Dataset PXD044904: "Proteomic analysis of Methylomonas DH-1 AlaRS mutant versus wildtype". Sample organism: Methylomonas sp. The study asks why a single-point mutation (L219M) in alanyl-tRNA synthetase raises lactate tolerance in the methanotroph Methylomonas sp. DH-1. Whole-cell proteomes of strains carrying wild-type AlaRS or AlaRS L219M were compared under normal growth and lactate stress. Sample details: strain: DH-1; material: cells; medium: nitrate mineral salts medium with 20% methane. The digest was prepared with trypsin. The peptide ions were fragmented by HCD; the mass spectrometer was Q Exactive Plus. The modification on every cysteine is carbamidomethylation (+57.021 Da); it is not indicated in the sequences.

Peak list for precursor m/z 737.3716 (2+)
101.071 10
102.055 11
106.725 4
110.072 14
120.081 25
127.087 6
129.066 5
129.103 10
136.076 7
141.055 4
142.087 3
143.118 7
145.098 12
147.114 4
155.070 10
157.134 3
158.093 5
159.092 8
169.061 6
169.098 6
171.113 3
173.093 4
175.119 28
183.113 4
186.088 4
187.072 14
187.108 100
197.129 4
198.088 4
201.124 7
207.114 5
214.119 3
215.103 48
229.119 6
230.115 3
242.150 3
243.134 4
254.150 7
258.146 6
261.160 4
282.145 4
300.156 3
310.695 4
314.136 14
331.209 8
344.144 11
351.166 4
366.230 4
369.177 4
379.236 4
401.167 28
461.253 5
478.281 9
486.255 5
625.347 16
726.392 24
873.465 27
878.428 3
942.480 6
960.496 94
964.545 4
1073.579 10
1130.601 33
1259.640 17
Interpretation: DVEGISFTFFGVR (99%)
Mods: none
Molecular formula: C69H100N16O20
Monoisotopic mass: 1472.7300 Da
Precursor mass error: -0.9 ppm
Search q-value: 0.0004
Precursor neutral mass: 1472.729 Da
Peak assignments:
| m/z | ion |
|---|---|
| 187.11 | a2 |
| 960.50 | y8 |
| 215.10 | b2 |
| 1130.60 | y10 |
| 175.12 | y1 |
| 401.17 | b4 |
| 873.47 | y7 |
| 120.08 | F immonium |
| 726.39 | y6 |
| 1259.64 | y11 |
| 625.35 | y5 |
| 187.07 | EG internal |
| 344.14 | b3 |
| 102.06 | E immonium |
| 1073.58 | y9 |
| 478.28 | y4 |
| 331.21 | y3 |
| 143.12 | GI-28 internal |
| 201.12 | IS internal |
| 169.06 | EG-18 internal |
| 258.15 | GIS internal |
| 229.12 | VE internal |
| 942.48 | y8-18 |
| 158.09 | y1-17 |
| 461.25 | y4-17 |
| 183.11 | IS-18 internal |
| 282.15 | EGI-18 internal |
| 300.16 | EGI internal |
| 171.11 | GI internal |